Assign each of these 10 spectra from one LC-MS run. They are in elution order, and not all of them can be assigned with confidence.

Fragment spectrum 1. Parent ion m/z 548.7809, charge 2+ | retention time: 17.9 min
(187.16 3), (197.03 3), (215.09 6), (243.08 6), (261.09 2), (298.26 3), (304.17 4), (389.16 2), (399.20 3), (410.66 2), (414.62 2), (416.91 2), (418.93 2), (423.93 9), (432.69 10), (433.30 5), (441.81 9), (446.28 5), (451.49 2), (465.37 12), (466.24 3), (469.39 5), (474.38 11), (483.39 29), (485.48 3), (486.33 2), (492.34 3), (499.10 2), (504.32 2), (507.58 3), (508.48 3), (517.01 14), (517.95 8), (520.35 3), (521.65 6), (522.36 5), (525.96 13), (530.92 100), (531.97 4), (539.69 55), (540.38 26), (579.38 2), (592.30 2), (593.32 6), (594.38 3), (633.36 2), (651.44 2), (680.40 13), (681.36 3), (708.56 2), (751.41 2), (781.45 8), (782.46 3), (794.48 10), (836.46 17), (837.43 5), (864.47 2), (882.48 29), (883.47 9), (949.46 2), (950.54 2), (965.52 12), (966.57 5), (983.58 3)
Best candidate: LTTTSM(+15.99)GKEL - 99%
Assigned peaks: 187.16 a(2)+ | 215.09 b(2)+ | 243.08 y(2)-H2O+ | 298.26 b(3)-H2O+ | 399.20 b(4)-H2O+ | 441.81 y(8)++ | 446.28 y(4)+ | 483.39 b(9)++ or y(9)-H2O++ | 492.34 y(9)++ | 504.32 b(5)+ | 539.69 p-H2O++ | 593.32 y(5)+ | 594.38 y(5)+ M+1 | 633.36 b(6)-H2O+ | 651.44 b(6)+ | 680.40 y(6)+ | 681.36 y(6)+ M+1 | 781.45 y(7)+ | 782.46 y(7)+ M+1 | 836.46 b(8)+ | 837.43 b(8)+ M+1 | 864.47 y(8)-H2O+ | 882.48 y(8)+ | 883.47 y(8)+ M+1 | 965.52 b(9)+ | 983.58 y(9)+

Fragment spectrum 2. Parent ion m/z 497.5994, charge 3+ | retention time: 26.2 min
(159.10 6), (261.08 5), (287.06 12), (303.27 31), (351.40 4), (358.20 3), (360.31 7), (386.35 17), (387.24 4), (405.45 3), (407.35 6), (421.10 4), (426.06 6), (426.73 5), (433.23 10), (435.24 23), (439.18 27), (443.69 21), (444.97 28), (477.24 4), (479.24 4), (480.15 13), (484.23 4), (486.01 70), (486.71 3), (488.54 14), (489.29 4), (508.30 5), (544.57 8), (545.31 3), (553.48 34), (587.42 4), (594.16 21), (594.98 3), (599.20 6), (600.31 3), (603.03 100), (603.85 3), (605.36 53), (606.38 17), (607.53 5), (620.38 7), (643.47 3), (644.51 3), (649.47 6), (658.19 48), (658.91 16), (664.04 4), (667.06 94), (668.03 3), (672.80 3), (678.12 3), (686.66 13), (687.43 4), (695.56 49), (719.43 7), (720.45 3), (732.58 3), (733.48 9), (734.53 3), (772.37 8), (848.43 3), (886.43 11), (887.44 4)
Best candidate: TGQVKEENPTFLK - 99%
Assigned peaks: 159.10 b(2)+ | 287.06 b(3)+ | 303.27 y(5)++ | 360.31 y(6)++ | 407.35 y(3)+ | 443.69 b(8)++ | 444.97 y(11)+++ | 480.15 y(8)-H2O++ | 508.30 y(4)+ | 553.48 y(9)++ | 587.42 y(5)-H2O+ | 603.03 y(10)++ | 605.36 y(5)+ | 606.38 y(5)+ M+1 | 643.47 b(6)+ | 667.06 y(11)++ | 672.80 b(12)++ | 695.56 y(12)++ | 719.43 y(6)+ | 720.45 y(6)+ M+1 | 772.37 b(7)+ | 848.43 y(7)+ | 886.43 b(8)+ | 887.44 b(8)+ M+1

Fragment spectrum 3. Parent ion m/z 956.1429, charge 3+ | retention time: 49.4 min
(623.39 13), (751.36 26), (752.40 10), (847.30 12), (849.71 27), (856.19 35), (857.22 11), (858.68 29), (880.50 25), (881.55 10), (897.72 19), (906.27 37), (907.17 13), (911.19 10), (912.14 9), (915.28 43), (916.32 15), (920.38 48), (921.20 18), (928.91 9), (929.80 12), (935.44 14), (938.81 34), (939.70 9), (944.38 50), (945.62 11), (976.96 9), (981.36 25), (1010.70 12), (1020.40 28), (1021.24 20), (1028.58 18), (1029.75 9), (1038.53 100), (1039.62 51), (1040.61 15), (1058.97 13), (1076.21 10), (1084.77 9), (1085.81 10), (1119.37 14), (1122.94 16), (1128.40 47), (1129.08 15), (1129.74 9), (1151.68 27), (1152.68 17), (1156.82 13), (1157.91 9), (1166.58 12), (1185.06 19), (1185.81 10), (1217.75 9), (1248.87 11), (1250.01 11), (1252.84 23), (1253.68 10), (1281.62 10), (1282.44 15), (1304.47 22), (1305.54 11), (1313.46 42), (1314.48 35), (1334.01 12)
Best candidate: LQEQLSESIKPTM(+15.99)ITIGTEQSTEMR - 99%
Assigned peaks: 623.39 y(5)+ | 751.36 y(6)+ | 752.40 y(6)+ M+1 | 856.19 y(15)++ | 858.68 b(15)++ | 880.50 y(7)+ | 881.55 y(7)+ M+1 | 906.27 b(16)-H2O++ | 915.28 b(16)++ | 920.38 y(16)++ | 981.36 y(8)+ | 1020.40 y(18)++ or y(9)-H2O+ | 1028.58 b(9)+ | 1029.75 b(9)+ M+1 | 1038.53 y(9)+ | 1039.62 y(9)+ M+1 | 1084.77 y(19)++ | 1122.94 b(20)++ | 1128.40 y(20)++ | 1151.68 y(10)+ | 1152.68 y(10)+ M+1 | 1156.82 b(10)+ | 1157.91 b(10)+ M+1 | 1248.87 y(22)++ | 1252.84 y(11)+ | 1313.46 y(23)++

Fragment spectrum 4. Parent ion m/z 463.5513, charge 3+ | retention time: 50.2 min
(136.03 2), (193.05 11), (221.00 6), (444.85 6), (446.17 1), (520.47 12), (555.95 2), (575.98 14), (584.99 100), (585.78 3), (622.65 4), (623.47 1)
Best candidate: GYEDMEEFLKK - 60%
Assigned peaks: 136.03 imm(Y) | 193.05 a(2)+ | 221.00 b(2)+ | 444.85 y(10)+++ | 520.47 y(8)++ | 575.98 y(9)-H2O++ | 584.99 y(9)++

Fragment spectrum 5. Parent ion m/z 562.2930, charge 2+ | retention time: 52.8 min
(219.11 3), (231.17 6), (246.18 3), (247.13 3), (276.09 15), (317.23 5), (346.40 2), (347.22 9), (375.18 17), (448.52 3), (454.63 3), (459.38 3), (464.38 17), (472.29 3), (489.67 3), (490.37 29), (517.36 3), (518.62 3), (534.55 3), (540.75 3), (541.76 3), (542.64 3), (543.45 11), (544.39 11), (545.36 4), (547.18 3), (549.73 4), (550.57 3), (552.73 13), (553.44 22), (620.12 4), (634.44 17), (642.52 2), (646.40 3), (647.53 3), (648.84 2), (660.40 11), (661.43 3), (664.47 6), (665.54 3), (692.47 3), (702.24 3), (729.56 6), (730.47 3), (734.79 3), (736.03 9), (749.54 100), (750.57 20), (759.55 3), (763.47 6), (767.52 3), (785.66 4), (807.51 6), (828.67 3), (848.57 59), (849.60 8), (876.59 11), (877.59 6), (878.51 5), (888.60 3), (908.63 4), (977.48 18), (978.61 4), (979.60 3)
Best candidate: SGMVDAVFAVK - 99%
Assigned peaks: 246.18 y(2)+ | 276.09 b(3)+ | 317.23 y(3)+ | 347.22 a(4)+ | 375.18 b(4)+ | 464.38 y(4)+ | 472.29 b(5)-H2O+ | 490.37 b(5)+ or y(9)++ | 543.45 b(6)-H2O+ | 553.44 p-H2O++ | 634.44 y(6)+ | 660.40 b(7)+ | 661.43 b(7)+ M+1 | 749.54 y(7)+ | 750.57 y(7)+ M+1 | 807.51 b(8)+ | 848.57 y(8)+ | 849.60 y(8)+ M+1 | 878.51 b(9)+ | 977.48 b(10)+ | 978.61 b(10)+ M+1

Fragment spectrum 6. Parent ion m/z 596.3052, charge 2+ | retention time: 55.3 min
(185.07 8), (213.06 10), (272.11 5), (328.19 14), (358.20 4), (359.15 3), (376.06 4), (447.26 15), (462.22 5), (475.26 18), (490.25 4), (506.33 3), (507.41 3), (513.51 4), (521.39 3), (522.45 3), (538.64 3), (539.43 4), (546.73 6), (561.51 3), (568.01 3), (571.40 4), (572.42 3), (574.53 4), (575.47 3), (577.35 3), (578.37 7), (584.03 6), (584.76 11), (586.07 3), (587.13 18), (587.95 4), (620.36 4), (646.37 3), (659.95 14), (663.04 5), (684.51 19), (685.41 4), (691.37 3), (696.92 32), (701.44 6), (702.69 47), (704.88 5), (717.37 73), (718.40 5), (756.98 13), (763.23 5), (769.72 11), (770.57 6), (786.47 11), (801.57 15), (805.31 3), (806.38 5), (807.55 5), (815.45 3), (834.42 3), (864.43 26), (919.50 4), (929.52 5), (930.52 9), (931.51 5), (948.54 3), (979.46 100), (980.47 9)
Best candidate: no confident match

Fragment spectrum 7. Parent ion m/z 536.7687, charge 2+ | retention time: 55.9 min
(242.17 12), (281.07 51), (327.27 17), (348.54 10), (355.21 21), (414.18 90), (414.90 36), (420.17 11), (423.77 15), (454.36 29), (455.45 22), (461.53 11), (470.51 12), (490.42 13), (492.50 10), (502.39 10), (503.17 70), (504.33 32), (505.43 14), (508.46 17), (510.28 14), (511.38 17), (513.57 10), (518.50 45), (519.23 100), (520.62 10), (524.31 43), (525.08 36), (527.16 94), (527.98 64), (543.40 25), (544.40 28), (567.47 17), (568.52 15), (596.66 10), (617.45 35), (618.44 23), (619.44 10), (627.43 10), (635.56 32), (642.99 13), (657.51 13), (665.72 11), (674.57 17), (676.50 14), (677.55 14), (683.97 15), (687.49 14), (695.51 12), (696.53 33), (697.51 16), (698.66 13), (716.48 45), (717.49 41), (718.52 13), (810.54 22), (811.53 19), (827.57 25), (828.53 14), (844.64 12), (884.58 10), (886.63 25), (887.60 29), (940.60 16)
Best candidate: not identified

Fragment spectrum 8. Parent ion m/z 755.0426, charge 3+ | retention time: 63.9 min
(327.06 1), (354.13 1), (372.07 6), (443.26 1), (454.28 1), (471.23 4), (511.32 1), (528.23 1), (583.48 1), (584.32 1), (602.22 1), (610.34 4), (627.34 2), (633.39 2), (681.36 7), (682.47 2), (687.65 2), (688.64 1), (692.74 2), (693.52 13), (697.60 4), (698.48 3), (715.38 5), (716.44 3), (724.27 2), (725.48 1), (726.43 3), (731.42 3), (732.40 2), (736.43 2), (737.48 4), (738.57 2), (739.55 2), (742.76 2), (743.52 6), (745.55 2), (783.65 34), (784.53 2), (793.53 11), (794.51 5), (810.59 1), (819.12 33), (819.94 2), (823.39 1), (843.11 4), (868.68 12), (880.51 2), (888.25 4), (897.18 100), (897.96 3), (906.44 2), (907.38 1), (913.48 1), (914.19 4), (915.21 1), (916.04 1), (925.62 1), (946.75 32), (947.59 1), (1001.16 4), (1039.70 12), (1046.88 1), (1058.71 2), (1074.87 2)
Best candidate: ANWVGVAGDFNSWKPDSLTAK - 99%
Assigned peaks: 372.07 b(3)+ | 471.23 b(4)+ | 627.34 b(6)+ | 681.36 b(7)-NH3+ | 682.47 b(7)-NH3+ M+1 | 693.52 y(19)+++ | 697.60 y(12)++ | 731.42 y(7)+ | 732.40 y(7)+ M+1 | 737.48 b(8)-H2O+ | 738.57 b(8)-H2O+ M+1 | 783.65 y(14)++ | 819.12 y(15)++ | 868.68 y(16)++ | 897.18 y(17)++ | 946.75 y(18)++ | 1039.70 y(19)++

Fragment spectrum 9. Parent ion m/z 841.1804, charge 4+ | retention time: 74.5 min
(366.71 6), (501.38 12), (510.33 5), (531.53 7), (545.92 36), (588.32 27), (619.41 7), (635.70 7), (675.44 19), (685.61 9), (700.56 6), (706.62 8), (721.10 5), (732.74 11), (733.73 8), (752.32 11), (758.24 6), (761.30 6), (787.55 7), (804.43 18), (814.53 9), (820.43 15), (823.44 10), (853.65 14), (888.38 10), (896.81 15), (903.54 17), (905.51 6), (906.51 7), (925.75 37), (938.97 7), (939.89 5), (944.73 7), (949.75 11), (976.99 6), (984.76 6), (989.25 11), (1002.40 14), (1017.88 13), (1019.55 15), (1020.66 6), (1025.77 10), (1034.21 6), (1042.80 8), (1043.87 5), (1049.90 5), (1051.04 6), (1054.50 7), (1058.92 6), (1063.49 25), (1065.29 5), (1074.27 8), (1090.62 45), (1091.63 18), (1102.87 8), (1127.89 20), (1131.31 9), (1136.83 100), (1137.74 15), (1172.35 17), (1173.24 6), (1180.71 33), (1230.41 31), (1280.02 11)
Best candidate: RDEAFLSSLAPNYGGNLDIIGGVVVESGDGALR - 99%
Assigned peaks: 366.71 b(6)++ | 510.33 b(9)++ | 545.92 b(10)++ | 588.32 y(6)+ | 619.41 b(5)+ | 675.44 y(7)+ | 804.43 y(8)+ | 888.38 b(8)-H2O+ | 903.54 y(9)+ or b(17)++ | 906.51 b(8)+ | 949.75 y(20)++ | 1017.88 b(19)++ | 1019.55 b(9)+ | 1020.66 b(9)+ M+1 | 1074.27 b(20)++ | 1090.62 b(10)+ | 1091.63 b(10)+ M+1 | 1102.87 b(21)++ | 1131.31 b(22)++ | 1136.83 y(23)++ | 1172.35 y(24)++ | 1180.71 b(23)++ | 1230.41 b(24)++ | 1280.02 b(25)++

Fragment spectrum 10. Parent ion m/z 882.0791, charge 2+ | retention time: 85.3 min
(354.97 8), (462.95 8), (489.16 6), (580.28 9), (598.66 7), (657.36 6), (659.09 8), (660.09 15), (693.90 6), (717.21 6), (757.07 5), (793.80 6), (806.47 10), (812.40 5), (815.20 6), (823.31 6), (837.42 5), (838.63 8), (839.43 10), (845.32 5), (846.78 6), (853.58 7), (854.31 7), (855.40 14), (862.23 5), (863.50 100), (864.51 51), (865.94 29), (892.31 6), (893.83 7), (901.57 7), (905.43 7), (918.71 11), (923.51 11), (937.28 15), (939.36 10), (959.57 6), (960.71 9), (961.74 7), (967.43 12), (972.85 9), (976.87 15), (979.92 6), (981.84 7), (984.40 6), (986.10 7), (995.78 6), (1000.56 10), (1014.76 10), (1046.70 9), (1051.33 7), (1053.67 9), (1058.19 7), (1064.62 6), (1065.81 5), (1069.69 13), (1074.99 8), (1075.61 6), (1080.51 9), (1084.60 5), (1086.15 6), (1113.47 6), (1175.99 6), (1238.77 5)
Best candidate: no reliable match

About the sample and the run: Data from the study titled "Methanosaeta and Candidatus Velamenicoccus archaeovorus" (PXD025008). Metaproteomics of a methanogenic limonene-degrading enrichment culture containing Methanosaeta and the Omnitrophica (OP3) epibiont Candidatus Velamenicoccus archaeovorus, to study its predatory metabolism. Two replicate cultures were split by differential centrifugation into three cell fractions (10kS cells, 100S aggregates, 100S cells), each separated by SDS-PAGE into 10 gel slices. The sample: run type: fraction series; organism: Methanosaeta and Candidatus Velamenicoccus archaeovorus (enrichment culture); material: cells; medium: methanogenic medium with limonene as carbon source; fraction: gel slice 10. The digesting enzyme was trypsin. MS2 spectra: CID, acquired on LTQ Orbitrap Velos. Fragment masses are of low resolution, good to about 0.5 m/z.